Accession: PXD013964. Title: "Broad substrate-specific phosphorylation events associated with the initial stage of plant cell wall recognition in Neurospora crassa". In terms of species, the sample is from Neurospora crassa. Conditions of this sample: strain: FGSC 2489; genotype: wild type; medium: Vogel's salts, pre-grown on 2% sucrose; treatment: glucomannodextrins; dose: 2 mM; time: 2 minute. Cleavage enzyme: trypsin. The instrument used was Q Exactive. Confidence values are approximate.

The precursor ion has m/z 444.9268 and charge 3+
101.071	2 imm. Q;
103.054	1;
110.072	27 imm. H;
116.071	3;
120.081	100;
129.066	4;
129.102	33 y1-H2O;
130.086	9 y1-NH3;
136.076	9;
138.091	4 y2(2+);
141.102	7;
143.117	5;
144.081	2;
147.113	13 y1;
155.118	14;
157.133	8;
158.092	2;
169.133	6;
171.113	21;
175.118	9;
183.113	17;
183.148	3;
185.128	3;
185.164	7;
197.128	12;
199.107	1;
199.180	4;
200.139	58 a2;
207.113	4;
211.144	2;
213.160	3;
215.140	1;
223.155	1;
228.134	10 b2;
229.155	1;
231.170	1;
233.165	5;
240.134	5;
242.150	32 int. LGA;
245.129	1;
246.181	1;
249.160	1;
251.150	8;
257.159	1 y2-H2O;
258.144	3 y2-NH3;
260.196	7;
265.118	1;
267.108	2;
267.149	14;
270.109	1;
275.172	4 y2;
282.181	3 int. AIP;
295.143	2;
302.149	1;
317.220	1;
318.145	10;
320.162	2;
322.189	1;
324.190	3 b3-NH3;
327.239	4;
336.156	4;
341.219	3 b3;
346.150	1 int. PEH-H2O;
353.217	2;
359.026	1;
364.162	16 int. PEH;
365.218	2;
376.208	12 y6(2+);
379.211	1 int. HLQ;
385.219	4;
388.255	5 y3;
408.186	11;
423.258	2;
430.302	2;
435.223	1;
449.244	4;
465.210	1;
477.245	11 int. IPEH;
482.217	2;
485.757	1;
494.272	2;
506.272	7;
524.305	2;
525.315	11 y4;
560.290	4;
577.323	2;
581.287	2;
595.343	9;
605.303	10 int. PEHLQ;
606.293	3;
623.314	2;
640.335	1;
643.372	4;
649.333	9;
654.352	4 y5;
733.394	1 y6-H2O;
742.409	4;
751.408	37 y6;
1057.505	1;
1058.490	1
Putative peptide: NLLGAIPEHLQK
Confidence in the match: 0.99
Other contenders: none
Modified residues: none
Molecular formula: C60H101N17O17
Monoisotopic mass: 1331.7561 Da
Error: +1.8 ppm
Matched intensity: 44%
Cleavages seen: 8 of 11
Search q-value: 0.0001
Neutral mass: 1331.759 Da